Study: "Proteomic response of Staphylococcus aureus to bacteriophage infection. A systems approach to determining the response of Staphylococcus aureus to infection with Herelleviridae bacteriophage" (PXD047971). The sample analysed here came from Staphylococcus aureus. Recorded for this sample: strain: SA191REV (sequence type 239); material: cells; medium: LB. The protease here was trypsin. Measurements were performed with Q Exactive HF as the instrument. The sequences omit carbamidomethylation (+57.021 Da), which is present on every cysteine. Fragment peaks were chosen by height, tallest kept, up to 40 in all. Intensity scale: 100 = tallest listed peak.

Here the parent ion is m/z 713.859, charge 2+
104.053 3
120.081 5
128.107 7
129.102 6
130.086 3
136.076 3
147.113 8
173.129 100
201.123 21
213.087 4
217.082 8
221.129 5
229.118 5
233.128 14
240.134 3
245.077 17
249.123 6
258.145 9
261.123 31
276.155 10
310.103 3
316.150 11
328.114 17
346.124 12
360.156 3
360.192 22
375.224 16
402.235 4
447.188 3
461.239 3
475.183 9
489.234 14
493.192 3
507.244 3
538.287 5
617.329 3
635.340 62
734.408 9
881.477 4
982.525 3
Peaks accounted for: {"y1 +K": 147.113, "y2 +E": 276.155, "y3 +V": 375.224, "y4 +Y": 538.287, "y5 +P": 635.340, "y6 +V": 734.408, "y7 +F": 881.477, "y8 +T": 982.525, "b2 +SI": 201.123, "b3 +D": 316.150, "y1-H2O": 129.102, "y1-NH3": 130.086, "y2-H2O": 258.145, "y5-H2O": 617.329, "a2": 173.129, "int DE-CO": 217.082, "int TF-CO": 221.129, "int ID": 229.118, "int PY-CO": 233.128, "int DE": 245.077, "int TF": 249.123, "int PY": 261.123, "int DET-H2O": 328.114, "int DET": 346.124, "int VPY": 360.192, "int PYVE": 489.234, "int DETF": 493.192, "Imm-F": 120.081, "Imm-Y": 136.076}
ID: SIDETFVPYVEK (confidence 0.99)
Mods: none | Monoisotopic mass: 1425.7028 Da | Bonds covered: 10 of 11 | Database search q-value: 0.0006 | Protein's organism: Staphylococcus aureus | Neutral mass: 1425.703 Da | Order not fixed by the main ion series: S1-I2